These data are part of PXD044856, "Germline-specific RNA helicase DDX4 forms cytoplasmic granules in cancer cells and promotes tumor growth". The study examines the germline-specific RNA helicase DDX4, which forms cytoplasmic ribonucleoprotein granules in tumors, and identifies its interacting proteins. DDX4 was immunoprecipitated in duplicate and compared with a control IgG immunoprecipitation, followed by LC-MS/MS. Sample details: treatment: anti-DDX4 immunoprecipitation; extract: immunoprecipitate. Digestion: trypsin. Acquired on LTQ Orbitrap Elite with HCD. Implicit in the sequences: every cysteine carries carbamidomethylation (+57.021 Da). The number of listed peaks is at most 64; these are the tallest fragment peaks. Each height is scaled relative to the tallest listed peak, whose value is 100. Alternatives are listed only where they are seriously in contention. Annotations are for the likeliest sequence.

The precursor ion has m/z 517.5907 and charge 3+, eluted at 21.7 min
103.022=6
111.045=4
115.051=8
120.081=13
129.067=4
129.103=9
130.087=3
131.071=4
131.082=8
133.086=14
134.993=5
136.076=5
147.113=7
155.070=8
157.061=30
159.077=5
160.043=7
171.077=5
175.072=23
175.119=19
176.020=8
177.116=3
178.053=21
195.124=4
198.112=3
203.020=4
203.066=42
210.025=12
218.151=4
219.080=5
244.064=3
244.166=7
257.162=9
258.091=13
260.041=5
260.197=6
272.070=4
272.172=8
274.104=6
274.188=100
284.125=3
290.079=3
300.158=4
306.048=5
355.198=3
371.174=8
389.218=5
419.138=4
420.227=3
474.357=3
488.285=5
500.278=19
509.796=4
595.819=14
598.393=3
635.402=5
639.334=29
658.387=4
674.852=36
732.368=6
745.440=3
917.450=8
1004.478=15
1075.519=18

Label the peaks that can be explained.
175.119 y(1) +R, 274.188 y(2) +V, 389.218 y(3) +D, 488.285 y(4) +V, 658.387 y(6) +GL, 509.796 y(9)^2+ +RGF, 595.819 y(11)^2+ +GD, 639.334 y(12)^2+ +S, 674.852 y(13)^2+ +A, 732.368 y(14)^2+ +D, 203.066 b(2) +SD, 274.104 b(3) +A, 257.162 y(2)-NH3, 175.072 a(2), 131.082 int. AS-CO, 159.077 int. AS, 120.081 immonium F

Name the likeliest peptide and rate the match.
SDASGDRGFGLVDVR
ID confidence: high

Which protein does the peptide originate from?
Disks large homolog 5 (DLG5, Q8TDM6), residues 897 to 911.

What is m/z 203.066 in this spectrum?
The peak at m/z 203.066 comes from b(2), that is, the first 2 residues (SD), charge 1+.

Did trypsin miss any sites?
The sequence shows 1: after R7.